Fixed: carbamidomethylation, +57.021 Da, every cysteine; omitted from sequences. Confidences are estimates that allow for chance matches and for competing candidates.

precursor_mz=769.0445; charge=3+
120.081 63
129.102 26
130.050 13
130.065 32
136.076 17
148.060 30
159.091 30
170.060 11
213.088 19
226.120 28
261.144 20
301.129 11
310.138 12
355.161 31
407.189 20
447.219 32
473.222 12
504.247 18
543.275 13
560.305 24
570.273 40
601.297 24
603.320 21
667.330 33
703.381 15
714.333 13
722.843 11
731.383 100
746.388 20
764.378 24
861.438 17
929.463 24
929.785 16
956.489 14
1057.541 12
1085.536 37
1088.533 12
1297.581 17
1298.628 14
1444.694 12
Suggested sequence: VREAFQPQEPDFPPPPPDLE, 99%
PTMs: none
Formula: C106H153N25O33
Calculated mass: 2304.1063 Da
Error: +2.3 ppm
Explained intensity: 69%
Bond coverage: 11 of 19
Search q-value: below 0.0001
Protein match: Vinculin (VCL, P18206)
Organism: Homo sapiens
Fragment annotation: 148.060: y1, 261.144: y2, 473.222: y4, 570.273: y5, 667.330: y6, 764.378: y7, 861.438: y8, 603.320: b5, 731.383: b6, 956.489: b8, 1085.536: b9, 543.275: b9 2+, 1444.694: b12, 722.843: b12 2+, 130.050: y1-H2O, 120.081: b2-NH3 2+, 714.333: b12-NH3 2+, 703.381: a6, 1057.541: a9, 213.088: int(PD), 226.120: int(QP), 310.138: int(PPD), 355.161: int(PQE), 407.189: int(PPPD), 504.247: int(PPPPD), 601.297: int(PPPPPD)

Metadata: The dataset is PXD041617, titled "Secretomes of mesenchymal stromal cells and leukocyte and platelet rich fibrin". Sample species: Homo sapiens. Recorded for this sample: material: L-PRF conditioned medium; extract: conditioned medium, 3 kDa ultrafiltration. Enzyme used for proteolysis: trypsin. Spectra were acquired by HCD fragmentation; the instrument was LTQ Orbitrap Elite.